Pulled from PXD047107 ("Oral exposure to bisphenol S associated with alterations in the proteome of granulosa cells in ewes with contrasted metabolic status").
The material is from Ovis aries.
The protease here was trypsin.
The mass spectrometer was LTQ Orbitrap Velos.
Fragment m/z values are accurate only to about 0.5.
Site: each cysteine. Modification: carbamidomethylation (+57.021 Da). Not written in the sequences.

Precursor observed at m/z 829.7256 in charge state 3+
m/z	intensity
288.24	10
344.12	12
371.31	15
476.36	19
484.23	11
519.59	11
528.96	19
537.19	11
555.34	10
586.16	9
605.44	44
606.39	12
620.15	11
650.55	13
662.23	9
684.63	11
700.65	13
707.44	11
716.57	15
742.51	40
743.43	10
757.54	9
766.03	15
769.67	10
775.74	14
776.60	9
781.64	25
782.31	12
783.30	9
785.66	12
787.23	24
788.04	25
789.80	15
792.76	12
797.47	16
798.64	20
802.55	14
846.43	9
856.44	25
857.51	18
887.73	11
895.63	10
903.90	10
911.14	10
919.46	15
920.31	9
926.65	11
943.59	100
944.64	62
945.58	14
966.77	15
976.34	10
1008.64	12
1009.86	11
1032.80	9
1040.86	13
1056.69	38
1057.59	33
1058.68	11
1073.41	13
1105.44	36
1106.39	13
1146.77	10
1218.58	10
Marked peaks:
y2 +IR: 288.24
y4 +ST: 476.36
y5 +E: 605.44
y6 +H: 742.51
y7 +N: 856.44
y8 +S: 943.59
y9 +I: 1056.69
y9^2: 528.96
y13^2: 782.31
y16^2 +IM(+15.99)K: 976.34
y17^2 +E: 1040.86
y18^2 +E: 1105.44
b4: 537.19
b6 +IM(+15.99): 797.47
b11^2: 716.57
y3-H2O: 371.31
b11-H2O^2: 707.44
y5 13C: 606.39
y6 13C: 743.43
y8 13C: 944.64
Match: M(+15.99)MEEIM(+15.99)KYETLISNHESTIR (tentative, 55%) or MM(+15.99)EEIM(+15.99)KYETLISNHESTIR (tentative, 45%)
Observed mass: 2486.155 Da